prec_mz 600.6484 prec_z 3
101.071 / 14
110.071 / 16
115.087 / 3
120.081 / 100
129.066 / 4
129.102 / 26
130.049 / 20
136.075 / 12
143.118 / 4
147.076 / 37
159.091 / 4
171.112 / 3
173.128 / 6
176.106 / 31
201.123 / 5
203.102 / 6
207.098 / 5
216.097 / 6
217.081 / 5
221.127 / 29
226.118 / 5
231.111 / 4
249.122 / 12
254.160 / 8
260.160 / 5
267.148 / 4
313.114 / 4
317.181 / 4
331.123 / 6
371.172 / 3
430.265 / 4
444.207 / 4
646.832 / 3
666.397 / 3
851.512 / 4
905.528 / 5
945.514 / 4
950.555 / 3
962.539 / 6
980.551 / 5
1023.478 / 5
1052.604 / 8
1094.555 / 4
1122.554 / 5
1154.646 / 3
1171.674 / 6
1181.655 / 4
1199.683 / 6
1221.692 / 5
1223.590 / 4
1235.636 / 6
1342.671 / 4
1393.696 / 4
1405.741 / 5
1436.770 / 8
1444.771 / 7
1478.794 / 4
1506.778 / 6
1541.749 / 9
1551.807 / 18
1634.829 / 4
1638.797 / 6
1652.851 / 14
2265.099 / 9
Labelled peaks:
101.071 imm Q
110.071 imm H
120.081 imm F
129.066 y1-18
130.049 y1-17
143.118 IG-28 internal
147.076 y1
171.112 IG internal
216.097 SQ internal
217.081 TD internal
221.127 a2
231.111 b2-18
249.122 b2
260.160 y2
313.114 DSQ-18 internal
317.181 y3
331.123 DSQ internal
430.265 y4
444.207 DSQL internal
666.397 y6
851.512 y8
962.539 y9-18
980.551 y9
1221.692 y11
1436.770 y13
1551.807 y14
1652.851 y15
Leading candidate: FTDSQLQEGKHVIGLQ [confident, 99%]
PTMs: none
Monoisotopic mass: 1798.9214 Da
Precursor error: +1.1 ppm
Intensity explained: 58%
Bond coverage: 11 of 15
From protein: Transgelin (Tagln, P37804)
Species: Mus musculus
Observed mass: 1798.923 Da
Stretches of unproven order: S4-Q5, L6-Q7, G9-K10, H11-V12

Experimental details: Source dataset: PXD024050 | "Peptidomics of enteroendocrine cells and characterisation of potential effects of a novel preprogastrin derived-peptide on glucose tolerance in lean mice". Source species: Mus musculus. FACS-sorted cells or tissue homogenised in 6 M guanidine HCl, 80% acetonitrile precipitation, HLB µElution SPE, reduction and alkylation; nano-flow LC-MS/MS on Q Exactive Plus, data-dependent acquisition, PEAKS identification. Protease: none.